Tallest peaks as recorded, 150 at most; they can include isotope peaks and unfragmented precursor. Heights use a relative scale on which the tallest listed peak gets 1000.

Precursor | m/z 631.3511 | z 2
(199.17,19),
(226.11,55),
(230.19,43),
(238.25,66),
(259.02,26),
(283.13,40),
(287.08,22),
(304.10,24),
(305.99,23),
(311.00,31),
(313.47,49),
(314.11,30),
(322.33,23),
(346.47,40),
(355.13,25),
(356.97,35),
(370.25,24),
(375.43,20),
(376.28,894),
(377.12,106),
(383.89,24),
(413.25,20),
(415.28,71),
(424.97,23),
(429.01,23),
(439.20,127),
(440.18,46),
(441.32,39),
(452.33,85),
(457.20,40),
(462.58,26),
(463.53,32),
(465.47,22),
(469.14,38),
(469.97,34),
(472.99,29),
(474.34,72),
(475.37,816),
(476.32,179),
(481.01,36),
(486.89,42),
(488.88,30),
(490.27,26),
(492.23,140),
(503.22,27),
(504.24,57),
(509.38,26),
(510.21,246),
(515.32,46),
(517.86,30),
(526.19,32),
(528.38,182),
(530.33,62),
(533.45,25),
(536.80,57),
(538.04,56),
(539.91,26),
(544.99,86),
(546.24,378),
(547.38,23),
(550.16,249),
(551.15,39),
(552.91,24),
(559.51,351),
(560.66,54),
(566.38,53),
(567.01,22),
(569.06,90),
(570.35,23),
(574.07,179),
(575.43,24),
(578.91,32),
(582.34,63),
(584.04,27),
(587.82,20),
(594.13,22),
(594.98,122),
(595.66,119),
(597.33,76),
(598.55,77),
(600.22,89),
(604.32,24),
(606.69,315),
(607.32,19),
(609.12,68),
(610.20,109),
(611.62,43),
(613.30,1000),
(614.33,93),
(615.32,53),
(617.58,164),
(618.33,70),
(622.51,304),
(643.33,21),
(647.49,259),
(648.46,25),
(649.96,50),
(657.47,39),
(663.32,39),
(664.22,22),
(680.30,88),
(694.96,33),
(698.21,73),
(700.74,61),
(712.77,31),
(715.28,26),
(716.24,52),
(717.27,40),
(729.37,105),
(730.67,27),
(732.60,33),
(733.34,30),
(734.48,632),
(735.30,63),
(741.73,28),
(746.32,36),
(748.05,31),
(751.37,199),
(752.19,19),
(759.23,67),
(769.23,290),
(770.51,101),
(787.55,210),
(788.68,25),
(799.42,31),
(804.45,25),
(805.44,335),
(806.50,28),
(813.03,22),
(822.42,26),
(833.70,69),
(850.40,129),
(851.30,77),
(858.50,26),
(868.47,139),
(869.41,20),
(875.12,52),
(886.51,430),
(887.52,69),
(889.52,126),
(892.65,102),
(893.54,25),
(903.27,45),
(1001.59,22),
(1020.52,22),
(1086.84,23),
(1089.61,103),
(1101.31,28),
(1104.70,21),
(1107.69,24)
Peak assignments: {"376.28": "y1 +K(+229.16)", "475.37": "y2 +V", "546.24": "y3 +A", "647.49": "y4 +T", "734.48": "y5 +S", "805.44": "y6 +A", "892.65": "y7 +S", "559.51": "y9^2 +PQ", "370.25": "b4", "457.20": "b5 +S", "886.51": "b10", "439.20": "b5-18", "510.21": "b6-18", "597.33": "b7-18", "769.23": "b9-18", "770.51": "b9-17", "868.47": "b10-18", "528.38": "b6 or y3-18", "787.55": "b9 or y6-18", "622.51": "prec-18^2", "377.12": "y1 iso1", "476.32": "y2 iso1", "547.38": "y3 iso1", "648.46": "y4 iso1", "735.30": "y5 iso1", "806.50": "y6 iso1", "887.52": "b10 iso1", "893.54": "y7 iso1"}
Candidate: SGPQSASTAVK(+229.16)
Conf.: near certain
Molecular formula: C50[13C]4H93N14[15N]O19; Calculated monoisotopic mass: 1260.6877 Da; Backbone bonds with an ion: 8 of 10; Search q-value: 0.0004; Protein: Death-inducer obliterator 1 (DIDO1, Q9BTC0); Taxon: Homo sapiens; Neutral mass: 1260.688 Da

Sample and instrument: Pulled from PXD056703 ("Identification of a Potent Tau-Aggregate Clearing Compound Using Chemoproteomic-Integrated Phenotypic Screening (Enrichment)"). Origin (species): Homo sapiens. Sample conditions: strain: SH-SY5Y; material: cell lysate; extract: streptavidin enrichment of probe-labelled proteins. Proteins were cut into peptides with trypsin. The spectra come from Orbitrap Fusion Lumos, and fragmentation was by CID. Expect fragment mass errors of up to 0.5 m/z.